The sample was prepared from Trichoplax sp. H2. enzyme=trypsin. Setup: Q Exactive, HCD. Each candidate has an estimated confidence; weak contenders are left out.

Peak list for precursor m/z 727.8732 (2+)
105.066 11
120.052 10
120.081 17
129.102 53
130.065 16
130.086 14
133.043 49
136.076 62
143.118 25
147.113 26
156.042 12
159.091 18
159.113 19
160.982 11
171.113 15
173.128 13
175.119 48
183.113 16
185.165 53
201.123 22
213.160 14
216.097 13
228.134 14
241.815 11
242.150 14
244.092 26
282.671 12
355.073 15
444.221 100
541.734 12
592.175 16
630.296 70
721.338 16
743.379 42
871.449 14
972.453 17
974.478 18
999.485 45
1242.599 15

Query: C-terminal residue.
Arginine, i.e. R.

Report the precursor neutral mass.
Subtract 1.00728 from the m/z and multiply the result by 2: 1453.732 Da.

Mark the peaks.
* 175.119 = y1
* 444.221 = y4
* 630.296 = y5
* 743.379 = y6
* 871.449 = y7
* 999.485 = y9
* 1242.599 = y11
* 213.160 = b2
* 185.165 = a2
* 216.097 = internal-NE-CO
* 228.134 = internal-IN
* 242.150 = internal-QL
* 244.092 = internal-NE
* 159.091 = immonium W

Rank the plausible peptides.
VINEGAQLWPGDR, 0.99

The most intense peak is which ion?
The ion at m/z 444.221 is y4, corresponding to the last 4 residues (PGDR), charge 1+.

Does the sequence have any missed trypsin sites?
Count: 0.

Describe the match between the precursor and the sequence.
Since the calculated m/z is 727.8730, the error works out to +0.3 ppm.

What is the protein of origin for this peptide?
Dymeclin (TRIADDRAFT_52367, B3RI35, Trichoplax adhaerens), residues 556 to 568.